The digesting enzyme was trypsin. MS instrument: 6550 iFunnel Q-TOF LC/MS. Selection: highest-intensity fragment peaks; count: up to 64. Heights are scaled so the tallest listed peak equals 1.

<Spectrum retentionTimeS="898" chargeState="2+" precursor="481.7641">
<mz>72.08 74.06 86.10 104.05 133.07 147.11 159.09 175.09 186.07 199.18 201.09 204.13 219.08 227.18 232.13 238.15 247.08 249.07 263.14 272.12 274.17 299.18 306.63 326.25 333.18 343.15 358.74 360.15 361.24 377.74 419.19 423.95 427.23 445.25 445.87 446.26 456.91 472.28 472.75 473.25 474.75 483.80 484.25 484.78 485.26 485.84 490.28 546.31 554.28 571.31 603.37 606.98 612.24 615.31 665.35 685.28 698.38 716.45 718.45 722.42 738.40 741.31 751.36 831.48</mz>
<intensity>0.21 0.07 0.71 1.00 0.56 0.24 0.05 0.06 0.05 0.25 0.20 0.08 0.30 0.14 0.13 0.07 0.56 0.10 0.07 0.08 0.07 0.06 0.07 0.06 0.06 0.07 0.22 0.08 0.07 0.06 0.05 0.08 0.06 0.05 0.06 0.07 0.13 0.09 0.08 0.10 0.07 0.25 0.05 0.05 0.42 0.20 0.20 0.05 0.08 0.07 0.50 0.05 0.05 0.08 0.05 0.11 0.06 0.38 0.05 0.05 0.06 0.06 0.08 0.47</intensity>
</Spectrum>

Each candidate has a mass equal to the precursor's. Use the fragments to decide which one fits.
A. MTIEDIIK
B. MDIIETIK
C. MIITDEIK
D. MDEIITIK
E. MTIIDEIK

Option B, MDIIETIK. Matched b and y ions per candidate: 1 for A, 8 for B, 1 for C, 4 for D and 1 for E.

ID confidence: 0.99
Annotation:
mz,ion
74.06,imm. T
86.10,imm. L/I
104.05,imm. M
219.08,a2
247.08,b2
360.15,b3
361.24,y3
472.28,y4-H2O
473.25,b4
490.28,y4
603.37,y5
716.45,y6
831.48,y7